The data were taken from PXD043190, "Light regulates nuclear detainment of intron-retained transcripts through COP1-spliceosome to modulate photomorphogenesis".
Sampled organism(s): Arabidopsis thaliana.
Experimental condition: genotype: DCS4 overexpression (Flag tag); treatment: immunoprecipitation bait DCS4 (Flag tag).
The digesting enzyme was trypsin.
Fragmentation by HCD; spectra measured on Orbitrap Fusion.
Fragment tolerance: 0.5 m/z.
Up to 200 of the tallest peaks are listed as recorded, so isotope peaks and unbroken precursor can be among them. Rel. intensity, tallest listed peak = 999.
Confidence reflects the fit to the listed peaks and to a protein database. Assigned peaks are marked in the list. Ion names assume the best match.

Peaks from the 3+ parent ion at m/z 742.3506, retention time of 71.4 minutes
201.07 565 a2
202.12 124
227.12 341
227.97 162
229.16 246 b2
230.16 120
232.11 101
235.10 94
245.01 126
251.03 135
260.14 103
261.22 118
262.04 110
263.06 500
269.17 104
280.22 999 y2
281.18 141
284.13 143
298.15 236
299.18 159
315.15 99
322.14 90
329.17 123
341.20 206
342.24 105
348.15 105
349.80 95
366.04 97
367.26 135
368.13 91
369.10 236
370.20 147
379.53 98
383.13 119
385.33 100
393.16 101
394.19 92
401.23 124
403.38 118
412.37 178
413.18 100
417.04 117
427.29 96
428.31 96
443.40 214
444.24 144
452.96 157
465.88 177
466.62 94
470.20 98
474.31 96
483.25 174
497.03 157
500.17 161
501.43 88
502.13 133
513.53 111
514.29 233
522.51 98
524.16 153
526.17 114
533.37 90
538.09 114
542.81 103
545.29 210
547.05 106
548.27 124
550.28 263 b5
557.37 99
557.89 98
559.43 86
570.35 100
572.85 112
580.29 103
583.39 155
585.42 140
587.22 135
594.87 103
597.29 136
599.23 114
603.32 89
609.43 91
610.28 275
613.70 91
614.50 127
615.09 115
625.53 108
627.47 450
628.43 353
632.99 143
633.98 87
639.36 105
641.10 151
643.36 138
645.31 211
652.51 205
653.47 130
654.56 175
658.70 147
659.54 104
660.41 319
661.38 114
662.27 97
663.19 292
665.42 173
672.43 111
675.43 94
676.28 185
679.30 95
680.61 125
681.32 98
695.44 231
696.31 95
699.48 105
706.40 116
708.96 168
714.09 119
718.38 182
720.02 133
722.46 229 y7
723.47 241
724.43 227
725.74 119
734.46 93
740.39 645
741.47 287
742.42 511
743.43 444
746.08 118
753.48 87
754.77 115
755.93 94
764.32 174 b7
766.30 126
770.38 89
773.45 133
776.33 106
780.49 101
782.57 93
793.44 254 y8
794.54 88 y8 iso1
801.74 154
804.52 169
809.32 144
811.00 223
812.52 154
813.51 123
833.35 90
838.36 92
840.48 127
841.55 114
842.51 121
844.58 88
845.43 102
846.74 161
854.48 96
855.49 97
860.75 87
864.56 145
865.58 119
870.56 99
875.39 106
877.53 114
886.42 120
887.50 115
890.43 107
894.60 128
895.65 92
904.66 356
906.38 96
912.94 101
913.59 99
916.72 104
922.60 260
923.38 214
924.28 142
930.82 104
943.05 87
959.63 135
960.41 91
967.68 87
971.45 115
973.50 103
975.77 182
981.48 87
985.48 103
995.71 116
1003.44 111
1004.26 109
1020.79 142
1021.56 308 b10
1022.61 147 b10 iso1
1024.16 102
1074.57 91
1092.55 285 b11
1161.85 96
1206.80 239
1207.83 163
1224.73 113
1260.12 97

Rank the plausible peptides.
1. DLSSM(+15.99)LTSAVANPEAASGNIFN: 0.99

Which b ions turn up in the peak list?
b2, b5, b7, b10 and b11.

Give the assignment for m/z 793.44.
The identity of the m/z 793.44 peak is y8: the last 8 residues (AASGNIFN), charge 1+.

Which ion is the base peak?
What appears at m/z 280.22 is y2, namely the last 2 residues (FN), charge 1+.

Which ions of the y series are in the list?
y2, y7 and y8.